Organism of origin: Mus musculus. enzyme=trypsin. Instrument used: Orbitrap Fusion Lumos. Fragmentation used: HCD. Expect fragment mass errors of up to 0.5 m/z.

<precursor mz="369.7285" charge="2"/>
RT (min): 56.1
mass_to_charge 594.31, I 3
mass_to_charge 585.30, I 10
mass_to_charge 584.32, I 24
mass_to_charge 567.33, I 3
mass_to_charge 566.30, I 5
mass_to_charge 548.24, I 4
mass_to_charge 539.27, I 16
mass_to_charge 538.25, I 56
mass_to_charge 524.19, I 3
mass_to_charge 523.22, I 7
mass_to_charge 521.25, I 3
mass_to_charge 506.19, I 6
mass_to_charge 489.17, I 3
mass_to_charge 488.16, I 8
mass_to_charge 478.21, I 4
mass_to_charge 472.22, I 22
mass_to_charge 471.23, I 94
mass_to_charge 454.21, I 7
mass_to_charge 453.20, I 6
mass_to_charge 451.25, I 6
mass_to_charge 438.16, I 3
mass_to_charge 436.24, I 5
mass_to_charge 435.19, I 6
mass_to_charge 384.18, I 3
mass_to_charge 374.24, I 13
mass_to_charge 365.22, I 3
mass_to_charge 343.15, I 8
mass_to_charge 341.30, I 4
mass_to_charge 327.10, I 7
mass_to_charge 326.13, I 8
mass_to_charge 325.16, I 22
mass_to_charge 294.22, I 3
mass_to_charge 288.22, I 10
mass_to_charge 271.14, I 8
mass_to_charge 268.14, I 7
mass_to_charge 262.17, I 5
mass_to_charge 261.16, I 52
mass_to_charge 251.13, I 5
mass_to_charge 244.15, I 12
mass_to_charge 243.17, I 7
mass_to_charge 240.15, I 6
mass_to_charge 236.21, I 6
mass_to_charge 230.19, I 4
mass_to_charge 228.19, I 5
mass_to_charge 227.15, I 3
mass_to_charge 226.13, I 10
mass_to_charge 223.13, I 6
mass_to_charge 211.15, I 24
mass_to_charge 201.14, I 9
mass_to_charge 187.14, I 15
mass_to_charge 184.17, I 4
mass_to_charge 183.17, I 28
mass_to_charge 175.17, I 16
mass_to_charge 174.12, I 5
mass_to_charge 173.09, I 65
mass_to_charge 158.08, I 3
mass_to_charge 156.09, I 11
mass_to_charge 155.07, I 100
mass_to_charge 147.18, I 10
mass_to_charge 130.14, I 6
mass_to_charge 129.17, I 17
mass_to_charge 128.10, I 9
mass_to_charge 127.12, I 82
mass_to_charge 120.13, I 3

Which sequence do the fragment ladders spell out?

The precursor is at m/z 369.7285, its charge is 2+, and its neutral mass is 737.442 Da.

The y ladder begins at 19.018 (water plus a proton) and is read from the C-terminus:
y1 147.18: +128.16 = K/Q
y2 261.16: +113.98 = N
y3 374.24: +113.08 = L/I
y4 471.23: +96.99 = P
y5 584.32: +113.09 = L/I
Spacing between the final y ion and MH+: 154.13 = a gap that could be G + P

b ladder as read from the N-terminus, with a proton (1.007) as the base:
b2 155.07: +154.06 = a gap that could be G + P
b3 268.14: +113.07 = L/I
b4 365.22: +97.08 = P
b5 478.21: +112.99 = L/I
Taking water and the last b ion from MH+ leaves 242.23 = a gap that could be E + L/I, or K/Q + N

So far the sequence reads <gap 154.06>LPLN(K/Q), with masses in place of the unread parts. L stands for leucine or isoleucine, which have the same mass.

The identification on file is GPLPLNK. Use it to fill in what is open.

Gap 154.06 -> GP (154.074)
The peptide's calculated mass is 737.444 Da.

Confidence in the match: 0.99
Ions assigned: 155.07 b2 | 471.23 y4 | 127.12 a2 | 261.16 y2 | 584.32 y5 | 472.22 y4 isotope | 129.17 y1-H2O | 374.24 y3 | 244.15 y2-NH3 | 585.30 y5 isotope | 147.18 y1 | 243.17 y2-H2O | 268.14 b3 | 240.15 a3 | 478.21 b5 | 365.22 b4